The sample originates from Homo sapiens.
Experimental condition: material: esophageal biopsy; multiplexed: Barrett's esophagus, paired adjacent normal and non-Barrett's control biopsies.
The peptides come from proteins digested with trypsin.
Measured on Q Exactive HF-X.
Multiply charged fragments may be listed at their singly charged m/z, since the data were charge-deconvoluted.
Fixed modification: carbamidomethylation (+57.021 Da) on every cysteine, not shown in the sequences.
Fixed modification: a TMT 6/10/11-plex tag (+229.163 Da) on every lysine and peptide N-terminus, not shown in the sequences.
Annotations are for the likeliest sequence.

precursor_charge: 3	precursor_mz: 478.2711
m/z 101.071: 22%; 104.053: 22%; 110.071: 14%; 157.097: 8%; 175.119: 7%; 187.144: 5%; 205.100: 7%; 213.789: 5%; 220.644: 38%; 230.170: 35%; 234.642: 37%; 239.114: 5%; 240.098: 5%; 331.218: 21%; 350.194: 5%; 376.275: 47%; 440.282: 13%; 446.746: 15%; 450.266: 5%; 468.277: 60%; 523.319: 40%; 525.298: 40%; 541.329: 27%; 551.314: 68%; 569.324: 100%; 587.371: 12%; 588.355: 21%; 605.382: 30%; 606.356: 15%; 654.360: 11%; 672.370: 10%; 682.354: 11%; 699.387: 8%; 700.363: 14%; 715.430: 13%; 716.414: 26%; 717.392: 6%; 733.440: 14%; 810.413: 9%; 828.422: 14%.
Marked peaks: 376.275 y1; 605.382 y3; 733.440 y4; 331.218 b1; 468.277 b2; 234.642 b2(2+); 569.324 b3; 700.363 b4; 828.422 b5; 587.371 y3-H2O; 588.355 y3-NH3; 715.430 y4-H2O; 716.414 y4-NH3; 450.266 b2-H2O; 551.314 b3-H2O; 682.354 b4-H2O; 810.413 b5-H2O; 440.282 a2; 541.329 a3; 672.370 a4; 239.114 HT internal; 101.071 immonium Q; 104.053 immonium M; 110.071 immonium H; 230.170 cleaved tag
Peptide call: THTMQQTK
Estimated confidence: 99%
Runners-up: none found
Monoisotopic mass: 1431.7910 Da
Precursor error: +0.3 ppm
Explained intensity: 75%
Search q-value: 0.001
Protein: Oxidation resistance protein 1 (OXR1, Q8N573)
Residues: 509-516
Neutral mass: 1431.791 Da
Residues the ladder does not order: Q6-T7